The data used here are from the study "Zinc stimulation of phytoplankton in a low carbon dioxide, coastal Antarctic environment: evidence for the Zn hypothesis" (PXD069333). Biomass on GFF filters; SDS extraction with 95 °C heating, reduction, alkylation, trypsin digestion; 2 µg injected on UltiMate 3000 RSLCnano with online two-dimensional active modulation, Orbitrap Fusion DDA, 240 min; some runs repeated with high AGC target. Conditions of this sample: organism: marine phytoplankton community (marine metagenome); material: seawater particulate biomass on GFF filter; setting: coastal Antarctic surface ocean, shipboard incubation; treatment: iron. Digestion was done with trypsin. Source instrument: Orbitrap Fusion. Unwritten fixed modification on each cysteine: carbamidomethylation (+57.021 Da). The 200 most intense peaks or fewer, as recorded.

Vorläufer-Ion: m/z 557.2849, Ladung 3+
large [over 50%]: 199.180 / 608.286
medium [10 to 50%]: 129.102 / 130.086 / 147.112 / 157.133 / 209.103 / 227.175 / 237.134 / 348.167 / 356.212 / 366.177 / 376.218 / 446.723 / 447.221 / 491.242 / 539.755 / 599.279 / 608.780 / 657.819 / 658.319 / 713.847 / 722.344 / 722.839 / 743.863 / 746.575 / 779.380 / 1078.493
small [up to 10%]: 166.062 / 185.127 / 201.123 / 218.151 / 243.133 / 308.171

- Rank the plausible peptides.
  LLEVHADSGKEDTGAK
Certainty: 0.99
Competing matches: none found

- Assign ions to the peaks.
  147.112 (y1), 218.151 (y2), 376.218 (y4), 491.242 (y5), 446.723 (y9++), 1078.493 (y11), 539.755 (y11++), 608.286 (y12++), 657.819 (y13++), 722.344 (y14++), 227.175 (b2), 356.212 (b3), 129.102 (y1-H2O), 130.086 (y1-NH3), 201.123 (y2-NH3), 366.177 (y7-NH3++), 599.279 (y12-H2O++), 199.180 (a2), 209.103 (HA internal), 237.134 (VH internal), 243.133 (LE internal), 308.171 (VHA internal), 447.221 (y9++ isotope), 658.319 (y13++ isotope), 722.839 (y14++ isotope)